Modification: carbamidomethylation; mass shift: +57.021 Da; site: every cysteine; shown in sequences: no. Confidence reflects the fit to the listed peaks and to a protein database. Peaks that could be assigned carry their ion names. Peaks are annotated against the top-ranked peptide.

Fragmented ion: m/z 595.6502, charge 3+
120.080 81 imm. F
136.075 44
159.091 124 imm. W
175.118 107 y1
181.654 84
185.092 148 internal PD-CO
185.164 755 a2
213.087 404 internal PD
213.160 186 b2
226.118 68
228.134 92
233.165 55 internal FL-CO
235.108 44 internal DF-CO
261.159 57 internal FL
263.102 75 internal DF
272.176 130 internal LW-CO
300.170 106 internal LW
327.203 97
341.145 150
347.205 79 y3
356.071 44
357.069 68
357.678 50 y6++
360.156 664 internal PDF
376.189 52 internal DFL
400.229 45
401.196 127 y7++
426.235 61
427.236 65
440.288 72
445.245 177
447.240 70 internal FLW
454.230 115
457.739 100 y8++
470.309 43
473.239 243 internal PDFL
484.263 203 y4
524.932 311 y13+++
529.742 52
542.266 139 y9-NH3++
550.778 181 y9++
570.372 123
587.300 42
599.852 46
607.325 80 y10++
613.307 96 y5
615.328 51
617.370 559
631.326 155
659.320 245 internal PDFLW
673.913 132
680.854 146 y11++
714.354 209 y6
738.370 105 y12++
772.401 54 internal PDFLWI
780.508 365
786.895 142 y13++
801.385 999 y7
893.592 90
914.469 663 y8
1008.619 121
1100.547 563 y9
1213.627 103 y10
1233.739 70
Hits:
#1 LVPDFLWISTEHTAR (confidence 99%)
PTMs: none
Calculated mass: 1783.9257 Da
Precursor mass error: +1.7 ppm
Matched intensity: 72%
Cleavages seen: 12 of 14
Protein's organism: Mycobacterium tuberculosis
Observed mass: 1783.929 Da
Residues the ladder does not order: L1-V2, T13-A14

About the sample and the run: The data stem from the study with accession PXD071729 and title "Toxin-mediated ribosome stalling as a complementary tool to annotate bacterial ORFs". Organism of origin: Mycobacterium tuberculosis H37Rv. Proteins were digested with trypsin. Mass spectrometer: Orbitrap Eclipse.